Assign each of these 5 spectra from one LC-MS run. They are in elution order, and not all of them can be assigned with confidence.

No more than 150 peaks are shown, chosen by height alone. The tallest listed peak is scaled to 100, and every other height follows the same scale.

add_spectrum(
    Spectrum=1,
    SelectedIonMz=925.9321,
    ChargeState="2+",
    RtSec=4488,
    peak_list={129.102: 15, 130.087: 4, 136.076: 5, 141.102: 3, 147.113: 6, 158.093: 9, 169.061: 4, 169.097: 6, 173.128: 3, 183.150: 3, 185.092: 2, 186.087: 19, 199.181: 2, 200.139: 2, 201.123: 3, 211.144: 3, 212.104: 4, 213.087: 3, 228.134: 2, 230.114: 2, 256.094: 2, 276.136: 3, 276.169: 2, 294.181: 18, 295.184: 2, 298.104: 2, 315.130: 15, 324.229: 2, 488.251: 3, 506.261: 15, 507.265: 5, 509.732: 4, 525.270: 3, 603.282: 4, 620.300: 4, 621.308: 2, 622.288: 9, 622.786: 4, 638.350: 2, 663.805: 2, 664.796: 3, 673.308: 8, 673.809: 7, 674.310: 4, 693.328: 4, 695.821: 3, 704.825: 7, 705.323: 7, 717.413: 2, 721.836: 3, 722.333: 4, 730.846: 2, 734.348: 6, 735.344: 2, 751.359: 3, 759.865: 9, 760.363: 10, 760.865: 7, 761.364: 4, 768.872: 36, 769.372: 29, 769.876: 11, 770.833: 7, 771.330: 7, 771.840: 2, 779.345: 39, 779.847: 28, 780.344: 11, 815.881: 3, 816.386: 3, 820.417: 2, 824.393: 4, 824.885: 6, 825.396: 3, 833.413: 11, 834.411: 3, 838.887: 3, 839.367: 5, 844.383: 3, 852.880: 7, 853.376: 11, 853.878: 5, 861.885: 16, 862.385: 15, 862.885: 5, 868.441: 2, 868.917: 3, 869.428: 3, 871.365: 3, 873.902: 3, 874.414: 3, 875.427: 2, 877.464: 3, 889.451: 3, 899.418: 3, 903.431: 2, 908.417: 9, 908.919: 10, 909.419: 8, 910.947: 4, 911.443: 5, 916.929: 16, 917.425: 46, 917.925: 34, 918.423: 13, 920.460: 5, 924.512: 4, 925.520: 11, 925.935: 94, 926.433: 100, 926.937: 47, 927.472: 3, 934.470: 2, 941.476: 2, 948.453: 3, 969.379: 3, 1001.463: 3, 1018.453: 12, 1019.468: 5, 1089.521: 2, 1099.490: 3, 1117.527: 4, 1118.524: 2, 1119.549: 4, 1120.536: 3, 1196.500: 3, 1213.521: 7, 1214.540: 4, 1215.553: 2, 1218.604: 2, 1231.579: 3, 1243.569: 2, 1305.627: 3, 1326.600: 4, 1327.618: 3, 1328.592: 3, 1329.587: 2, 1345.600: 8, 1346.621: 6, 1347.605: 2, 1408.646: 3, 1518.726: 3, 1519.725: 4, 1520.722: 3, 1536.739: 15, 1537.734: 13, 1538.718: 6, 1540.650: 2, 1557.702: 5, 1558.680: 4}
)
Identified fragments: -
Proposed sequence: not identified

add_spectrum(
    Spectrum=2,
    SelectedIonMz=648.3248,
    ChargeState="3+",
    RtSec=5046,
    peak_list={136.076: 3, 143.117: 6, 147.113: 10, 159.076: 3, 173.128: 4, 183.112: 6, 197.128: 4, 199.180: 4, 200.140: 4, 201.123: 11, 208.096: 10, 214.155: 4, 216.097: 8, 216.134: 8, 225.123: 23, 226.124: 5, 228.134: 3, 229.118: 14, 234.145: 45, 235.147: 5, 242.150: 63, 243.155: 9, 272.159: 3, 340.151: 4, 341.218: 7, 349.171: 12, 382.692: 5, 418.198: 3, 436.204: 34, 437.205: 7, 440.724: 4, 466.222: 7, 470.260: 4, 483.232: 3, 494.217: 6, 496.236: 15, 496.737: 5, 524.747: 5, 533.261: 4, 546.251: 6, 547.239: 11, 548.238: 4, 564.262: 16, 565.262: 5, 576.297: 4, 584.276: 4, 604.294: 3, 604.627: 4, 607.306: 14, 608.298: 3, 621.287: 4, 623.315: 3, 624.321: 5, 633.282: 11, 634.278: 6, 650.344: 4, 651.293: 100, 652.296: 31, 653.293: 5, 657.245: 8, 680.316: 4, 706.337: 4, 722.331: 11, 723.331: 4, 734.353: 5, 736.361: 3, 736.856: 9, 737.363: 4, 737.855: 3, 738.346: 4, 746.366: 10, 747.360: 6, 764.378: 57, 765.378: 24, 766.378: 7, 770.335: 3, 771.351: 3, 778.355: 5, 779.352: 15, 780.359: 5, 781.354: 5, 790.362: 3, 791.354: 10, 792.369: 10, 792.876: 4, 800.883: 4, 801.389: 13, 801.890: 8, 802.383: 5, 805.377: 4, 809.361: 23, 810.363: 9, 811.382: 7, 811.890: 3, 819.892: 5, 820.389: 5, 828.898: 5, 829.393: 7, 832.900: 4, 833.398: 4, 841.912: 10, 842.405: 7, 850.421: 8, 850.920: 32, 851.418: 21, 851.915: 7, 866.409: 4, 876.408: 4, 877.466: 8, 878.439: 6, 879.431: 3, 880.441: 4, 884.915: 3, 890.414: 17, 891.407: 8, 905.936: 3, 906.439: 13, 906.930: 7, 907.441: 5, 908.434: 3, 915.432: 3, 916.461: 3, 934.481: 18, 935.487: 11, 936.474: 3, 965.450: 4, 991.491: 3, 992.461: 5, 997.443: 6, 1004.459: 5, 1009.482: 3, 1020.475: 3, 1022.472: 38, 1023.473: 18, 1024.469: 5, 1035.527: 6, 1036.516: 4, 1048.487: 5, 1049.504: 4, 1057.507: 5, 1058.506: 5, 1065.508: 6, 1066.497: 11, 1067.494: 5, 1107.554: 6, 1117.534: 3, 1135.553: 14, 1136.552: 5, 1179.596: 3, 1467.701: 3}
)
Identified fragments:
147.11 y1+
159.08 internal TG
173.13 internal VT-CO
183.11 internal VT-H2O
200.14 internal QV-CO
201.12 internal VT
214.16 a2+
216.10 internal SQ
216.13 y2-H2O+
225.12 b2-NH3+
228.13 internal QV
229.12 internal LD
234.15 y2+
235.15 y2+ isotope
242.15 b2+
243.16 b2+ isotope
272.16 internal TGL
341.22 b3+
349.17 y3+
382.69 y7++
418.20 y4-H2O+
436.20 y4+
437.21 y4+ isotope
466.22 a4+
494.22 b4+
546.25 y5-H2O+
547.24 y5-NH3+
548.24 y5-NH3+ isotope
564.26 y5+
565.26 y5+ isotope
607.31 b5+
633.28 y6-H2O+
651.29 y6+
652.30 y6+ isotope
722.33 b6+
723.33 b6+ isotope
746.37 y7-H2O+
747.36 y7-NH3+
764.38 y7+
765.38 y7+ isotope
766.38 y7+ 2nd isotope
791.35 b7-H2O+
809.36 b7+
810.36 b7+ isotope
877.47 y8+
890.41 b8-H2O+
906.44 y17-H2O++
915.43 y17++
934.48 y9+
935.49 y9+ isotope
992.46 b9-NH3+
1009.48 b9+
1035.53 y10+
1048.49 b10-H2O+
1066.50 b10+
1067.49 b10+ isotope
Proposed sequence: LQVELDSVTGLLSQSDSK plus an aluminium ion in place of three protons (+23.958 Da), site not determined
Confidence in the match: 0.90
Organism: Mus musculus

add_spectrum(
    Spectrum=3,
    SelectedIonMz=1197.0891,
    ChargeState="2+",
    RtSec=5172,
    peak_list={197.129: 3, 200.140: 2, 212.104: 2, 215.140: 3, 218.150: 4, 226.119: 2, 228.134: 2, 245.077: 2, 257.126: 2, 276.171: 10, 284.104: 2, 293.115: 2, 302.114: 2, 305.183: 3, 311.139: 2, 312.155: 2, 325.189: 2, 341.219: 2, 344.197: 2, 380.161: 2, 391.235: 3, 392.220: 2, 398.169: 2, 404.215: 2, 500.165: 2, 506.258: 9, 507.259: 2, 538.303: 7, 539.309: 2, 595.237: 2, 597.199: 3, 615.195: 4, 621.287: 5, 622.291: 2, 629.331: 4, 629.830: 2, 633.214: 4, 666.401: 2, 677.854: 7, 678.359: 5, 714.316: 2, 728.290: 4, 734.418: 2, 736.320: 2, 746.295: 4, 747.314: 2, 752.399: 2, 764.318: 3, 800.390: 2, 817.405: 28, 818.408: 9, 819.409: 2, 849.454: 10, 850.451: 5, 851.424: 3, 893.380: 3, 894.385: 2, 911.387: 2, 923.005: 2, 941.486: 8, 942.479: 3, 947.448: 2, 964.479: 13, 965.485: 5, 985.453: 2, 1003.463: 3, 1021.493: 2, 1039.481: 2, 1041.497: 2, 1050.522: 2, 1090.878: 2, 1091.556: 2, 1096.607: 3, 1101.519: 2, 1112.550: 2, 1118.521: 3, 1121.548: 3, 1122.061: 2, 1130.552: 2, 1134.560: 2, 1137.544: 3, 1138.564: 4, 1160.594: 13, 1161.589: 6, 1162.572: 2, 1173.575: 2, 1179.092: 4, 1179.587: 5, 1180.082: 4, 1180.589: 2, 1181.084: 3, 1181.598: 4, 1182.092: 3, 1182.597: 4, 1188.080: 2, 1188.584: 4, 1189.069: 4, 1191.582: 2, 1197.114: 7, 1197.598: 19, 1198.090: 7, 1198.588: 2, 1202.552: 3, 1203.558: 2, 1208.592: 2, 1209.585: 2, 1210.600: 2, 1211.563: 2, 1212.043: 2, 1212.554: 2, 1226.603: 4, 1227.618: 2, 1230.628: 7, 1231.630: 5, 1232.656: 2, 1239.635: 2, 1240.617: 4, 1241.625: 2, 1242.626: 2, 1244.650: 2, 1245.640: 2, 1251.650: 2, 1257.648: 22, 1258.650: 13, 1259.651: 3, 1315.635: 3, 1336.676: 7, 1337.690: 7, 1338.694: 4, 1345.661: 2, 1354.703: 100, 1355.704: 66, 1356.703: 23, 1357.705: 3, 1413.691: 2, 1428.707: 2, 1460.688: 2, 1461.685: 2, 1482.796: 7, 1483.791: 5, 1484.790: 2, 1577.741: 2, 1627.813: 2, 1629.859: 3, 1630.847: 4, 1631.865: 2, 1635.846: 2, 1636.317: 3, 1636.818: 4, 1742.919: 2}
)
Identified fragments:
197.13 internal PV
200.14 y2-H2O+
215.14 internal TL
218.15 y2+
245.08 b2+
276.17 internal FK
305.18 y3+
312.16 internal PVD
344.20 internal PVF
391.24 internal PPPV
392.22 y4+
506.26 y5+
507.26 y5+ isotope
538.30 internal PPPVF
539.31 internal PPPVF isotope
621.29 y6+
622.29 y6+ isotope
629.33 y12++
629.83 y12++ isotope
633.21 b5-H2O+
677.85 y13++
678.36 y13++ isotope
736.32 a6+
746.30 b6-H2O+
764.32 b6+
800.39 y8-NH3+
817.41 y8+
818.41 y8+ isotope
819.41 y8+ 2nd isotope
893.38 b7-H2O+
894.39 b7-H2O+ isotope
911.39 b7+
947.45 y9-NH3+
964.48 y9+
965.49 y9+ isotope
1039.48 b8+
1118.52 b9-H2O+
1160.59 y11+
1161.59 y11+ isotope
1188.08 p-H2O++
1188.58 p-NH3++
1239.64 y12-H2O+
1240.62 y12-NH3+
1241.63 y12-NH3+ isotope
1242.63 y12-NH3+ 2nd isotope
1257.65 y12+
1258.65 y12+ isotope
1259.65 y12+ 2nd isotope
1336.68 y13-H2O+
1337.69 y13-NH3+
1338.69 y13-NH3+ isotope
1354.70 y13+
1355.70 y13+ isotope
1356.70 y13+ 2nd isotope
1357.71 y13+ 3rd isotope
1482.80 y14+
1483.79 y14+ isotope
1484.79 y14+ 2nd isotope
1629.86 y15+
1742.92 y16+
Proposed sequence: EDSW(diox)TLFKPPPVFPVDNSSAK
Confidence in the match: 0.85
Organism: Mus musculus

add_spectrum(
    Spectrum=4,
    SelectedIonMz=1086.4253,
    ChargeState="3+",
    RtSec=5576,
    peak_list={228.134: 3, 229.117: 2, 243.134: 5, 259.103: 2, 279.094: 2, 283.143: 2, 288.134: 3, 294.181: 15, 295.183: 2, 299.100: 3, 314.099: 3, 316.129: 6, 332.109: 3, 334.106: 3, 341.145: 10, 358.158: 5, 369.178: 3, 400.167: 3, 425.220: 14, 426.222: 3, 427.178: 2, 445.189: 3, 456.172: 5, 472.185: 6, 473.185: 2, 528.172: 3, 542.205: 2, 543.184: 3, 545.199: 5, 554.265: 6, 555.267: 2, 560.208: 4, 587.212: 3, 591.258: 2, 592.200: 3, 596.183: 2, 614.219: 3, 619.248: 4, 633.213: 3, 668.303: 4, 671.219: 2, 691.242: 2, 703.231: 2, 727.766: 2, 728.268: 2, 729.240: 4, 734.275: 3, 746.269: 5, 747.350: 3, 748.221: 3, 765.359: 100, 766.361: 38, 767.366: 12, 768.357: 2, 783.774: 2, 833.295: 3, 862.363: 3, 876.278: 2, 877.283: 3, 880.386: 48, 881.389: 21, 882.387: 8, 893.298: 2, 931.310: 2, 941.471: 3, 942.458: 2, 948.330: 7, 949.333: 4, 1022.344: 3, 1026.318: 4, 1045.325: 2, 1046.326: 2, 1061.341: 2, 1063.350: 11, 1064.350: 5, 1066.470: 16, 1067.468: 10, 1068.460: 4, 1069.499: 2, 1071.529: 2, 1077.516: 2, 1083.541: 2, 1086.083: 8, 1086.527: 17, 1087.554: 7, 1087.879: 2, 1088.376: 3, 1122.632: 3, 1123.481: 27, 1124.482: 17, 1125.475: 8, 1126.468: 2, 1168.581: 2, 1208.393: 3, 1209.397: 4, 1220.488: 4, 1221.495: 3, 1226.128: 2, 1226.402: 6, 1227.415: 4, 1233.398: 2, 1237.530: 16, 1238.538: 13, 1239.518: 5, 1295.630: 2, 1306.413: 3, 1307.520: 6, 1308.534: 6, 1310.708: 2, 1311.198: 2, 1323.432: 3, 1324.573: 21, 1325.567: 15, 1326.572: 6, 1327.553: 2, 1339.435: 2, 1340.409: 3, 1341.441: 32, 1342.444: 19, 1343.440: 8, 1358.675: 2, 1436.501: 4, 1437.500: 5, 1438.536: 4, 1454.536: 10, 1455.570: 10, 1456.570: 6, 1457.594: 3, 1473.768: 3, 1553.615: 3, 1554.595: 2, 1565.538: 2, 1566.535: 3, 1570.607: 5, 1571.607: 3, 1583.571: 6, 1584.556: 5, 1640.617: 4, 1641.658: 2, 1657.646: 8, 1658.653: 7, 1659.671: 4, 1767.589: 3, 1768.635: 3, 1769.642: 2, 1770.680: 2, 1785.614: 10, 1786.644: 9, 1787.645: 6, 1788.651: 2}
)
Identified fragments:
229.12 internal DL
243.13 internal LE
259.10 internal SNG
279.09 internal DY
288.13 a2+
294.18 y2+
295.18 y2+ isotope
314.10 internal ESD-H2O
316.13 b2+
332.11 internal ESD
341.15 internal PNE
358.16 internal DLE
425.22 y3+
426.22 y3+ isotope
445.19 internal DLES
456.17 internal DPNE
472.19 internal PNEM
473.19 internal PNEM isotope
545.20 b5+
554.27 y4+
555.27 y4+ isotope
614.22 b6-H2O+
619.25 internal PNEMF
668.30 y5+
729.24 b7-NH3+
746.27 b7+
747.35 y6-H2O+
765.36 y6+
766.36 y6+ isotope
767.37 y6+ 2nd isotope
833.30 b8+
862.36 y7-H2O+
880.39 y7+
881.39 y7+ isotope
882.39 y7+ 2nd isotope
931.31 b9-NH3+
948.33 b9+
949.33 b9+ isotope
1046.33 b10-NH3+
1063.35 b10+
1064.35 b10+ isotope
1066.47 y8+
1067.47 y8+ isotope
1086.08 p+++
1123.48 y9+
1124.48 y9+ isotope
1208.39 b11-H2O+
1209.40 b11-NH3+
1220.49 y10-NH3+
1221.50 y10-NH3+ isotope
1226.40 b11+
1227.42 b11+ isotope
1237.53 y10+
1238.54 y10+ isotope
1307.52 y11-NH3+
1308.53 y11-NH3+ isotope
1323.43 b12-H2O+
1324.57 y11+
1325.57 y11+ isotope
1326.57 y11+ 2nd isotope
1341.44 b12+
1342.44 b12+ isotope
1343.44 b12+ 2nd isotope
1436.50 b13-H2O+
1437.50 b13-NH3+
1454.54 b13+
1565.54 b14-H2O+
1566.54 b14-NH3+
1583.57 b14+
1767.59 b16-H2O+
1768.64 b16-NH3+
1769.64 b16-NH3+ isotope
1785.61 b16+
Proposed sequence: WEGGDSNSDDYDLESDM(ox)SNGWDPNEMFK via the M+1 peak
Confidence in the match: 0.90
Organism: Mus musculus

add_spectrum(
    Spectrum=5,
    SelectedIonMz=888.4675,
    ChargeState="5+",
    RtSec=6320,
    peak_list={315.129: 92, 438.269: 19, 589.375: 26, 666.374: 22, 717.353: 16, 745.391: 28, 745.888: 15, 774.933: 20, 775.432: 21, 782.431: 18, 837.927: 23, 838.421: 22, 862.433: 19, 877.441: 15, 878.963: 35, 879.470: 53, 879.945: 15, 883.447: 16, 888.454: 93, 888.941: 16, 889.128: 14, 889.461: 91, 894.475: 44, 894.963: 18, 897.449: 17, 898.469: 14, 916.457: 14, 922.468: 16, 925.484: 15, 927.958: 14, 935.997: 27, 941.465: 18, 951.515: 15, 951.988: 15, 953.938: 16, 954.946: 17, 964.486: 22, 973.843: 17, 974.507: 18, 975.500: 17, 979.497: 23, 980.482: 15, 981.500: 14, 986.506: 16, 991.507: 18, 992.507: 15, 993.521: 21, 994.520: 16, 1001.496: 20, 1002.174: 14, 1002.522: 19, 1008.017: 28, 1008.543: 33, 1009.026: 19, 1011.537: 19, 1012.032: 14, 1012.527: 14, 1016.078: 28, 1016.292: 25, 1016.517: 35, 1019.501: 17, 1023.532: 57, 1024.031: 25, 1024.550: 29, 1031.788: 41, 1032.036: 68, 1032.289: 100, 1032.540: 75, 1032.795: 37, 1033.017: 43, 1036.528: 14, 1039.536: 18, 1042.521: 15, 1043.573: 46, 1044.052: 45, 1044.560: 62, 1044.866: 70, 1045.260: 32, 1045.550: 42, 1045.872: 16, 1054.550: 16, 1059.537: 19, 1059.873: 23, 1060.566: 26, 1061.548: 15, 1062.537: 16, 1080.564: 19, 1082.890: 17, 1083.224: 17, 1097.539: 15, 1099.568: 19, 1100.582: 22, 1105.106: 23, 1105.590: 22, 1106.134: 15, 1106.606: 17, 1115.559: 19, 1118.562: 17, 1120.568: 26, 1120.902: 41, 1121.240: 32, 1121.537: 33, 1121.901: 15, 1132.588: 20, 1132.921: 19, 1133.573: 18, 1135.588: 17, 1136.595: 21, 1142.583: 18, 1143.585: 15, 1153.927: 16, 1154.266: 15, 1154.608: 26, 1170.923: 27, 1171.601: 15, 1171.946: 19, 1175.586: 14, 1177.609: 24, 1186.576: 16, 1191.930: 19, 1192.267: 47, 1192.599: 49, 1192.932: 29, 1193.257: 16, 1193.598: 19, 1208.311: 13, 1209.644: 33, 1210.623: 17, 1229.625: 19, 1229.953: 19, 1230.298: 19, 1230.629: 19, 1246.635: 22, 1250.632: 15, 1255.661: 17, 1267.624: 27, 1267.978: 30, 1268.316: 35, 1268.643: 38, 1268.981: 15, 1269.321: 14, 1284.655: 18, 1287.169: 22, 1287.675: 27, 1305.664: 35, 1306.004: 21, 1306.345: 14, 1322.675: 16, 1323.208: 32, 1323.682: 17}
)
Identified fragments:
315.13 b3+
717.35 y11++
782.43 y6+
837.93 y13++
838.42 y13++ isotope
879.47 y7-H2O+
888.45 p^5
894.48 y14++
980.48 b9+
1002.52 b19-H2O++
1008.02 y16++
1011.54 b19++
1012.03 b19++ isotope
1012.53 b19++ 2nd isotope
1043.57 y17++
1061.55 b10-H2O+
1062.54 b10-NH3+
1120.57 b21++
1175.59 b11-H2O+
1191.93 y31+++
1192.27 y31+++ isotope
1192.60 y31+++ 2nd isotope
1192.93 y31+++ 3rd isotope
1229.63 y32+++
1229.95 y32+++ isotope
1230.30 y32+++ 2nd isotope
1230.63 y32+++ 3rd isotope
1267.62 y33+++
1287.17 y22++
1287.68 y22++ isotope
1305.66 y10+
1322.68 y23++
Proposed sequence: NAEPLINLDVNNPDFKAGVM(ox)ALANLLQIQRHDDYLVM(ox)LK
Confidence in the match: 0.35

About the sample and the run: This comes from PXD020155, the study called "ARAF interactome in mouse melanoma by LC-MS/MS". Organism(s): Mus musculus. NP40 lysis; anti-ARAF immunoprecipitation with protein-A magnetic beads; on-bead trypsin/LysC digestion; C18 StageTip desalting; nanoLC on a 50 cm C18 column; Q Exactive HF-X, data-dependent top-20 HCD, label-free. The sample: strain: NRAS-mutated mouse melanoma cells; material: cultured melanoma cells; medium: HAM F-12 with 10% fetal bovine serum; extract: anti-ARAF immunoprecipitation, on-bead tryptic digest. Peptides were generated by digestion with trypsin. Run on Q Exactive HF-X, fragmented with HCD.